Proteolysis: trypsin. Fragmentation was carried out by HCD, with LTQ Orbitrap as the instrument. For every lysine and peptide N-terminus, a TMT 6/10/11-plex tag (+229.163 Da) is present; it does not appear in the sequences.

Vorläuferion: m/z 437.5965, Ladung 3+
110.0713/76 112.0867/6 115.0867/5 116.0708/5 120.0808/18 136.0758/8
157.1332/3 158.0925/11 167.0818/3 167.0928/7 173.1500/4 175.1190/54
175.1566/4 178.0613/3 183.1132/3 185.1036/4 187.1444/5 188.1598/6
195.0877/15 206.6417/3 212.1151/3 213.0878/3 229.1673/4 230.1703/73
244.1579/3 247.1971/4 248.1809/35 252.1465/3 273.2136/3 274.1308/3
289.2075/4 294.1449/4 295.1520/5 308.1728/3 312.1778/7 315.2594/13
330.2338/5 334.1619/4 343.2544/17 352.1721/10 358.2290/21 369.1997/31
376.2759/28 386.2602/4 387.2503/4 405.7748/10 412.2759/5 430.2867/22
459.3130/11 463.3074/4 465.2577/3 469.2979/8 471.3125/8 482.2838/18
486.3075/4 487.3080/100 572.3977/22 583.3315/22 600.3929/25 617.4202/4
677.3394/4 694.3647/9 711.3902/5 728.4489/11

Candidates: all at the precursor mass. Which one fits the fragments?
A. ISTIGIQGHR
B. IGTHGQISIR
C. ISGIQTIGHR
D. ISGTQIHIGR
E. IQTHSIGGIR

Answer: C
b and y ions matched to peaks: 6 for A, 2 for B, 12 for C, 5 for D and 3 for E.

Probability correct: 99%
Matched peaks: 175.1190 y1 +R; 312.1778 y2 +H; 369.1997 y3 +G; 185.1036 y3++; 482.2838 y4 +I; 583.3315 y5 +T; 711.3902 y6 +Q; 343.2544 b1 +I; 430.2867 b2 +S; 487.3080 b3 +G; 600.3929 b4 +I; 728.4489 b5 +Q; 158.0925 y1-NH3; 295.1520 y2-NH3; 352.1721 y3-NH3; 465.2577 y4-NH3; 694.3647 y6-NH3; 412.2759 b2-H2O; 469.2979 b3-H2O; 315.2594 a1; 459.3130 a3; 572.3977 a4; 167.0928 internal GH-CO; 195.0877 internal GH; 308.1728 internal IGH; 110.0713 imm H; 112.0867 imm R-NH3; 230.1703 whole tag